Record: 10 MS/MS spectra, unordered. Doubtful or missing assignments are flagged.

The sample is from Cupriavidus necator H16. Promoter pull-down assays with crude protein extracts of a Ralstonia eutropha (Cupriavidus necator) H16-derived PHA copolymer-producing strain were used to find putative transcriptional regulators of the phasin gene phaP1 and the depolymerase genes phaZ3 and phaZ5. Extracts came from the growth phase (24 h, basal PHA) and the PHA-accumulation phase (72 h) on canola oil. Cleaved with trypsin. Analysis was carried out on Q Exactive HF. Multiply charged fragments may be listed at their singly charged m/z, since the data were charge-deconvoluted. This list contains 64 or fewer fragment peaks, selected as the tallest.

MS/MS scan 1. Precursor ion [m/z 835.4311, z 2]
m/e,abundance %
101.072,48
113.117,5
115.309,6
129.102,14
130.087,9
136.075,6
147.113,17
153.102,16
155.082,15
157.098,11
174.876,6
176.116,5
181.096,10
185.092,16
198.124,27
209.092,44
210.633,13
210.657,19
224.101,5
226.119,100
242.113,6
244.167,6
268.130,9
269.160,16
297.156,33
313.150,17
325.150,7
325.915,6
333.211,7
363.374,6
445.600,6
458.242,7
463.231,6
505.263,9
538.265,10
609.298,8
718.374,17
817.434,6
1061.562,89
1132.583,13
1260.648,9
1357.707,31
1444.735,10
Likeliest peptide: (cam)-APSPGAAPFVNVGDSVK, 0.65
Neutral mass: 1668.848 Da
Fragment annotation: 147.113 [y1], 333.211 [y3], 505.263 [y5], 718.374 [y7], 817.434 [y8], 1061.562 [y10], 1132.583 [y11], 1260.648 [y13], 1357.707 [y14], 1444.735 [y15], 226.119 [b2], 313.150 [b3], 538.265 [b6], 609.298 [b7], 129.102 [y1-H2O], 130.087 [y1-NH3], 101.072 [a1], 198.124 [a2], 155.082 [PG internal], 157.098 [VG internal], 185.092 [PS internal], 224.101 [SPG-H2O internal], 242.113 [SPG internal], 297.156 [PGAA internal], 458.242 [PFVN internal]

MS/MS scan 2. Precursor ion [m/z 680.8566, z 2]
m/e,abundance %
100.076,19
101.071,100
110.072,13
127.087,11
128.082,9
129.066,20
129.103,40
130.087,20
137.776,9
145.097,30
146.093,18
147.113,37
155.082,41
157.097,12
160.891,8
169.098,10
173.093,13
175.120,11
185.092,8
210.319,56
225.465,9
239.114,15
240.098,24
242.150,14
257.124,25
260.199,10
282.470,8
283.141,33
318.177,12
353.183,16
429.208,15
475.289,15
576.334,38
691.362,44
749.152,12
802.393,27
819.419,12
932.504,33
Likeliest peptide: ATQQLQN(deam)TSQLK, 0.99
PTMs: deamidation on N7; Neutral mass: 1359.699 Da
Fragment annotation: 147.113 [y1], 260.199 [y2], 475.289 [y4], 576.334 [y5], 691.362 [y6], 819.419 [y7], 932.504 [y8], 173.093 [b2], 429.208 [b4], 129.103 [y1-H2O], 130.087 [y1-NH3], 802.393 [y7-NH3], 155.082 [b2-H2O], 283.141 [b3-H2O], 145.097 [a2], 242.150 [QL internal], 257.124 [QQ internal], 101.071 [immonium Q]

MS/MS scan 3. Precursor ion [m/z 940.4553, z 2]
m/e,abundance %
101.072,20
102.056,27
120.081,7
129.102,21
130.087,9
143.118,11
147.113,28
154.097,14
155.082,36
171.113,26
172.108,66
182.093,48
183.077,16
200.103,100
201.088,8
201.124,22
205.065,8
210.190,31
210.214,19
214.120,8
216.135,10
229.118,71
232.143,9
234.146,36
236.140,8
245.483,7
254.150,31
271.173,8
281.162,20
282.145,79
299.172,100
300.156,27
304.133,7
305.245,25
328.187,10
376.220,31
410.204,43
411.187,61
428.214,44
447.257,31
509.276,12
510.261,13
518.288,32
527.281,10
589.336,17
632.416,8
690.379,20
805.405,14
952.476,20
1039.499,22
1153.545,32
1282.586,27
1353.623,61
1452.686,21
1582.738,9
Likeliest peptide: QAVEVAENSFN(deam)TAAAAASK, 0.99
PTMs: deamidation on N11; Neutral mass: 1878.896 Da
Fragment annotation: 147.113 [y1], 234.146 [y2], 376.220 [y4], 447.257 [y5], 518.288 [y6], 589.336 [y7], 690.379 [y8], 805.405 [y9], 952.476 [y10], 1039.499 [y11], 1153.545 [y12], 1282.586 [y13], 1353.623 [y14], 1452.686 [y15], 200.103 [b2], 299.172 [b3], 428.214 [b4], 527.281 [b5], 129.102 [y1-H2O], 130.087 [y1-NH3], 216.135 [y2-H2O], 182.093 [b2-H2O], 183.077 [b2-NH3], 281.162 [b3-H2O], 282.145 [b3-NH3], 410.204 [b4-H2O], 411.187 [b4-NH3], 509.276 [b5-H2O], 510.261 [b5-NH3], 101.072 [a1], 172.108 [a2], 271.173 [a3], 143.118 [AV-CO internal], 171.113 [AV internal], 201.088 [AE internal], 201.124 [VE-CO internal], 214.120 [AAA internal], 229.118 [VE internal], 300.156 [AVE internal], 328.187 [VEV internal], 102.056 [immonium E], 120.081 [immonium F]

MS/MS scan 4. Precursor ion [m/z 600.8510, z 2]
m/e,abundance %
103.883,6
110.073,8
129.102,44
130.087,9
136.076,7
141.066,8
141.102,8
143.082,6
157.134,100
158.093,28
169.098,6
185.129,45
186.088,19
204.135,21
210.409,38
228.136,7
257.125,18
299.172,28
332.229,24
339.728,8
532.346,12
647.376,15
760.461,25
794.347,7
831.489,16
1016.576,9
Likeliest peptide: ALNAALDSIK(cam)K, 0.70
Neutral mass: 1199.687 Da
Fragment annotation: 332.229 [y2], 532.346 [y4], 647.376 [y5], 760.461 [y6], 831.489 [y7], 1016.576 [y9], 185.129 [b2], 299.172 [b3], 129.102 [y1-H2O], 130.087 [y1-NH3], 157.134 [a2], 143.082 [AA internal], 158.093 [NA-CO internal], 186.088 [NA internal], 228.136 [LN internal], 257.125 [NAA internal]

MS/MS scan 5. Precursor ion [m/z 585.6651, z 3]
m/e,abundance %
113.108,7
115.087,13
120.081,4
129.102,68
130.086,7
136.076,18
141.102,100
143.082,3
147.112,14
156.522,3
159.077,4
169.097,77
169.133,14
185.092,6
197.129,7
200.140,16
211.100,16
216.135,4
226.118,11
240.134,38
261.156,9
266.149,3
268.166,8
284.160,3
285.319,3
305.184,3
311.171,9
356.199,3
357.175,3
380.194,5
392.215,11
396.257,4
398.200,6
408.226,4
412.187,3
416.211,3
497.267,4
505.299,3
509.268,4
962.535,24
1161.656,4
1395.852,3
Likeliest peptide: (+26)-AAAASPVAKPLKDTFNK, 0.90
PTMs: an acetaldehyde adduct on the N-terminus; Neutral mass: 1753.973 Da
Fragment annotation: 147.112 [y1], 261.156 [y2], 408.226 [y3], 509.268 [y4], 962.535 [y8], 1161.656 [y10], 169.097 [b2], 240.134 [b3], 311.171 [b4], 398.200 [b5], 129.102 [y1-H2O], 130.086 [y1-NH3], 380.194 [b5-H2O], 141.102 [a2], 115.087 [AA-CO internal], 143.082 [AA internal], 159.077 [AS internal], 169.133 [PV-CO internal], 185.092 [SP internal], 197.129 [PV internal], 200.140 [AK internal], 266.149 [SPV-H2O internal], 268.166 [PVA internal], 284.160 [SPV internal], 120.081 [immonium F]

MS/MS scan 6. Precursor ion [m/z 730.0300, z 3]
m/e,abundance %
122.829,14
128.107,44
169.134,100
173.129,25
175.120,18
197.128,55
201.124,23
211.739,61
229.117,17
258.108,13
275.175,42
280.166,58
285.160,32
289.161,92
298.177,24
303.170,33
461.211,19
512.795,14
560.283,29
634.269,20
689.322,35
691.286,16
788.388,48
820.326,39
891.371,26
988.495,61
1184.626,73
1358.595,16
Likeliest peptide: (ac)-IFTDDGEAIPVTVVEVGDNR, 0.90
PTMs: acetylation on the N-terminus; Neutral mass: 2187.068 Da
Fragment annotation: 175.120 [y1], 289.161 [y2], 461.211 [y4], 560.283 [y5], 689.322 [y6], 788.388 [y7], 988.495 [y9], 1184.626 [y11], 303.170 [b2], 634.269 [b5], 691.286 [b6], 820.326 [b7], 891.371 [b8], 285.160 [b2-H2O], 128.107 [a1], 275.175 [a2], 169.134 [PV-CO internal], 173.129 [VT-CO internal], 197.128 [PV internal], 201.124 [VT internal], 229.117 [VE internal], 258.108 [GEA internal], 280.166 [PVT-H2O internal], 298.177 [PVT internal]

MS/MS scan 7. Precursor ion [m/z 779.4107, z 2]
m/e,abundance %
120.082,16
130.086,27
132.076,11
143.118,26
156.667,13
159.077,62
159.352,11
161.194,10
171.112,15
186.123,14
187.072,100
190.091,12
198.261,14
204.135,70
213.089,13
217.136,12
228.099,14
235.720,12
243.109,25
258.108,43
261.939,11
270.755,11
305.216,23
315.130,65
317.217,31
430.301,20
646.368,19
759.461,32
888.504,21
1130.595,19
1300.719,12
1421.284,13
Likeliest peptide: unknown
Neutral mass: 1556.807 Da

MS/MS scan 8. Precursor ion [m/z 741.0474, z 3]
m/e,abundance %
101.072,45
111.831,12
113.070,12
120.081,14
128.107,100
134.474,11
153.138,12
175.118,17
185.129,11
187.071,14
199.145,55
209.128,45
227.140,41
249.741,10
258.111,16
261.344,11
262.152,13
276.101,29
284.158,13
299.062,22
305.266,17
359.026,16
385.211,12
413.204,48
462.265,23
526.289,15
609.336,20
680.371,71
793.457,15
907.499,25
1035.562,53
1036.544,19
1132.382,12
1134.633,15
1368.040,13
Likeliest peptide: (ac)-LAGELASQM(ox)QVQNIAFSLSR, 0.85
PTMs: acetylation on the N-terminus and oxidation on M9; Neutral mass: 2220.120 Da
Fragment annotation: 175.118 [y1], 262.152 [y2], 462.265 [y4], 609.336 [y5], 680.371 [y6], 793.457 [y7], 907.499 [y8], 1035.562 [y9], 1134.633 [y10], 227.140 [b2], 284.158 [b3], 413.204 [b4], 526.289 [b5], 209.128 [b2-H2O], 128.107 [a1], 199.145 [a2], 385.211 [a4], 185.129 [LA internal], 187.071 [GE internal], 258.111 [AGE internal], 276.101 [QM(ox) internal], 101.072 [immonium Q], 120.081 [immonium F]

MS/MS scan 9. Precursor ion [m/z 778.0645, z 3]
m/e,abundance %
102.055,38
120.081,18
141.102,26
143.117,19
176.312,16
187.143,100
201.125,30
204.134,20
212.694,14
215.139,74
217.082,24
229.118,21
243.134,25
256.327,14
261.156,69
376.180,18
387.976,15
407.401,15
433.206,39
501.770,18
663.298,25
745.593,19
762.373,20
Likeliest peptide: TLIDLVAESGISELEVTEGDGK(cam), 0.20; TLIDLVAESGISELEVTEGD(cam)GK, 0.15
Neutral mass: 2331.172 Da
Fragment annotation (first sequence): 204.134 [y1], 261.156 [y2], 376.180 [y3], 433.206 [y4], 663.298 [y6], 762.373 [y7], 215.139 [b2], 187.143 [a2], 201.125 [IS internal], 217.082 [ES internal], 229.118 [ID internal], 243.134 [EL internal], 102.055 [immonium E]

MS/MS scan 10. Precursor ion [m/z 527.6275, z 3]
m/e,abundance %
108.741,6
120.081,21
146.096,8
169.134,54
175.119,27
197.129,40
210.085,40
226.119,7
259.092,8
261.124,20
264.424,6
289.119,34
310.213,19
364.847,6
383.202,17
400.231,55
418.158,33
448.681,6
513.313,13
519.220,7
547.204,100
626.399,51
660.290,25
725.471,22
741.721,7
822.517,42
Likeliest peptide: (+26)-FDEEIVPVLIPQR, 0.90
PTMs: an acetaldehyde adduct on the N-terminus; Neutral mass: 1579.861 Da
Fragment annotation: 175.119 [y1], 400.231 [y3], 513.313 [y4], 626.399 [y5], 725.471 [y6], 822.517 [y7], 289.119 [b2], 418.158 [b3], 547.204 [b4], 660.290 [b5], 383.202 [y3-NH3], 146.096 [a1], 261.124 [a2], 169.134 [VP-CO internal], 197.129 [VP internal], 226.119 [PQ internal], 259.092 [EE internal], 310.213 [IVP internal], 120.081 [immonium F]